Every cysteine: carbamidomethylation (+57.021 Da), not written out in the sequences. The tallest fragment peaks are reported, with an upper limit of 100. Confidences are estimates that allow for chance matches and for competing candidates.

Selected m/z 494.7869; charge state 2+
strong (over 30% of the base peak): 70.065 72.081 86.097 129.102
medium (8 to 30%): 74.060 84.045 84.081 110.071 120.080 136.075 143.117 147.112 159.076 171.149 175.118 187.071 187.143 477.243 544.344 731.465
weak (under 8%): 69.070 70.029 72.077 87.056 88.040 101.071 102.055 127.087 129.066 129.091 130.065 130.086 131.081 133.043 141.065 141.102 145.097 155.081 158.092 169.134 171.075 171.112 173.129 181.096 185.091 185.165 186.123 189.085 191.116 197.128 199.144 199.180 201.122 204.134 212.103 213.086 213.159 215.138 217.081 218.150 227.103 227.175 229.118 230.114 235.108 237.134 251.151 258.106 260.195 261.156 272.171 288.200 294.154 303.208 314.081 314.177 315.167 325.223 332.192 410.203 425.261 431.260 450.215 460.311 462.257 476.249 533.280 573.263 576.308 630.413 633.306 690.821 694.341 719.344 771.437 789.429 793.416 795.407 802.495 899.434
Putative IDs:
1. AN(+0.98)ATGISLIK, moderate
Peak assignments: y1 at 147.112, y2 at 260.195, y4 at 460.311, y6 at 630.413, y7 at 731.465, y8 at 802.495, b2 at 187.071, b3 at 258.106, y1-18 at 129.102, y1-17 at 130.086, a2 at 159.076, a3 at 230.114, imm. T at 74.060, imm. K-17 at 84.081, imm. L/I at 86.097

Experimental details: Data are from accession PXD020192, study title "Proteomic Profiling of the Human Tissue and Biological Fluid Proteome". The sample was prepared from Homo sapiens. Sample conditions: material: medulla oblongata; clinical group: normal. The proteins underwent trypsin digestion. Acquisition details: instrument Q Exactive HF, fragmentation HCD.